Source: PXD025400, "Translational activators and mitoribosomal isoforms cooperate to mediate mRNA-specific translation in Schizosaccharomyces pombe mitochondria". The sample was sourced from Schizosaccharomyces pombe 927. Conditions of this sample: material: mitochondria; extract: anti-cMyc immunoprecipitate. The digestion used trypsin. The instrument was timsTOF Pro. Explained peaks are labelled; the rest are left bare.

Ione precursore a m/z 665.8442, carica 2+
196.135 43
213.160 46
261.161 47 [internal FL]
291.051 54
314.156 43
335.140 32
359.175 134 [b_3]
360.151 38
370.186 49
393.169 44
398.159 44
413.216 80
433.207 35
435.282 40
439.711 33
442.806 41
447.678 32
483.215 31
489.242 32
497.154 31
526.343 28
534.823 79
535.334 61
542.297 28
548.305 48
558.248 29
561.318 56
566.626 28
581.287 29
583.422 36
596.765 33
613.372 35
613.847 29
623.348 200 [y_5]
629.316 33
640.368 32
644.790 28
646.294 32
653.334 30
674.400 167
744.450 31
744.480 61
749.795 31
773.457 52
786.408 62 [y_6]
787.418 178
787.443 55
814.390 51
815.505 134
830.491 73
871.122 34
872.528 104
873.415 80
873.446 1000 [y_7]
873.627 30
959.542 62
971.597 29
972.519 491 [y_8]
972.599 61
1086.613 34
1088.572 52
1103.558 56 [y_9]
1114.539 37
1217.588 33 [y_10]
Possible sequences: {"LNMVSYTSFLR": "very strong, 99%"}
Formula: C60H95N15O17S | Precursor mass error: -0.9 ppm | Share of listed intensity explained: 42% | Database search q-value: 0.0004 | Source protein: BAG family molecular chaperone regulator 1B (bag102, O59739) | Residues: 60-70
Probable second peptide in the scan: TAAEEGVISLWR (2+, m/z 666.35): 561.318 = y_4; 674.400 = y_5; 830.491 = y_7; 1088.572 = y_9